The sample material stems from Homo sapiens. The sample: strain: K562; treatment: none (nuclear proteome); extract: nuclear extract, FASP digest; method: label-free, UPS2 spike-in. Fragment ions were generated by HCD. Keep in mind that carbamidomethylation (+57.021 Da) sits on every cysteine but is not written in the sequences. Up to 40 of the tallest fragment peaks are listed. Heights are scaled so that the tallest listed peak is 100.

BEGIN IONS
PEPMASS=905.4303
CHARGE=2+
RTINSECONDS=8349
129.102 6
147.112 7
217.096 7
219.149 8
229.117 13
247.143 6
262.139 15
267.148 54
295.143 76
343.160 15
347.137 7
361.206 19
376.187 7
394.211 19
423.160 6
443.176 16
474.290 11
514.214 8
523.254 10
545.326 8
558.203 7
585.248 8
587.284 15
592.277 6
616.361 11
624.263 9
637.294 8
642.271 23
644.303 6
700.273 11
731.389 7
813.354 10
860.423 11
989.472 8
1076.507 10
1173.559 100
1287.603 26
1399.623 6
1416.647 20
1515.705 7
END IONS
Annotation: y1 = 147.112; y2 = 262.139; y3 = 361.206; y4 = 474.290; y5 = 545.326; y6 = 616.361; y7 = 731.389; y8 = 860.423; y9 = 989.472; y10 = 1076.507; y11 = 1173.559; y11²⁺ = 587.284; y12 = 1287.603; y12²⁺ = 644.303; y13 = 1416.647; y14 = 1515.705; b2 = 295.143; b3 = 394.211; b4 = 523.254; b5 = 637.294; y1-H2O = 129.102; y13-NH3 = 1399.623; a2 = 267.148; int FV-CO = 219.149; int VE = 229.117; int FV = 247.143; int VEN = 343.160; int FVE = 376.187; int PSEE = 443.176; int PSEED = 558.203
Proposed peptide: FFVENPSEEDAAIVDK
Confidence in the match: 0.99
PTMs: none
Calculated monoisotopic mass: 1808.8469 Da
Precursor mass error: -0.4 ppm
Share of listed intensity explained: 85%
Source protein: Chromodomain-helicase-DNA-binding protein 8 (CHD8, Q9HCK8)
Neutral mass: 1808.846 Da